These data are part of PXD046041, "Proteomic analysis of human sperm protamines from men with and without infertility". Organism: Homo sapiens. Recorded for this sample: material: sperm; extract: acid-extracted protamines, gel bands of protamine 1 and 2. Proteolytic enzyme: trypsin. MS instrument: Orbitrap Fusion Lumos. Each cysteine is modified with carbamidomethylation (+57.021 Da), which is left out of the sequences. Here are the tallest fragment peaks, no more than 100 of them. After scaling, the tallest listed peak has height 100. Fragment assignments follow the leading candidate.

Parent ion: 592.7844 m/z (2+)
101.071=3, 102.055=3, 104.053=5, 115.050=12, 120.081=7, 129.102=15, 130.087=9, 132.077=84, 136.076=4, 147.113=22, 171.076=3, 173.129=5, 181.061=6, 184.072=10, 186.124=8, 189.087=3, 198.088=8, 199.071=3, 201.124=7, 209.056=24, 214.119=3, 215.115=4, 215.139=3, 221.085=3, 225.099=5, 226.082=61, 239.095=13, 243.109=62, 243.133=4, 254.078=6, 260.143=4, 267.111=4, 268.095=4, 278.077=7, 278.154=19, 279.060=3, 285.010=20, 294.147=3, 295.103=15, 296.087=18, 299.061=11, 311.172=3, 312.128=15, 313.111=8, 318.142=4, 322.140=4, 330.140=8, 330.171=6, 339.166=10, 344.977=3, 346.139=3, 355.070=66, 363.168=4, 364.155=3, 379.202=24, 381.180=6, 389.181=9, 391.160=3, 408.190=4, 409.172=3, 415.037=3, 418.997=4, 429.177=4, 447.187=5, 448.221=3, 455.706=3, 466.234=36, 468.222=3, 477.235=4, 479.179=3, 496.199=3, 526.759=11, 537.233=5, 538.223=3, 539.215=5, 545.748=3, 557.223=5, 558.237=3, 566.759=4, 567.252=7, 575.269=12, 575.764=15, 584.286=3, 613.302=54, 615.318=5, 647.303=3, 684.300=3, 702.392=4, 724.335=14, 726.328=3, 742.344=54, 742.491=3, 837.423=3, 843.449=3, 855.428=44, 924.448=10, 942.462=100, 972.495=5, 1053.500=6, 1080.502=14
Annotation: 147.113 = y1 | 278.154 = y2 | 379.202 = y3 | 466.234 = y4 | 613.302 = y5 | 742.344 = y6 | 855.428 = y7 | 942.462 = y8 | 243.109 = b2 | 330.140 = b3 | 129.102 = y1-H2O | 130.087 = y1-NH3 | 260.143 = y2-H2O | 448.221 = y4-H2O | 724.335 = y6-H2O | 837.423 = y7-H2O | 924.448 = y8-H2O | 1053.500 = y9-NH3 | 526.759 = y9-H2O^2 | 225.099 = b2-H2O | 226.082 = b2-NH3 | 312.128 = b3-H2O | 313.111 = b3-NH3 | 215.115 = a2 | 171.076 = int ST-H2O | 173.129 = int SL-CO | 189.087 = int ST | 201.124 = int SL | 215.139 = int LE-CO | 243.133 = int LE | 477.235 = int SLEF | 101.071 = imm(Q) | 102.055 = imm(E) | 104.053 = imm(M) | 120.081 = imm(F)
Peptide matches:
1) NQSLEFSTMK [0.99]
Modified residues: none
Precursor mass error: -0.1 ppm
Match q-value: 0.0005
Neutral mass: 1183.554 Da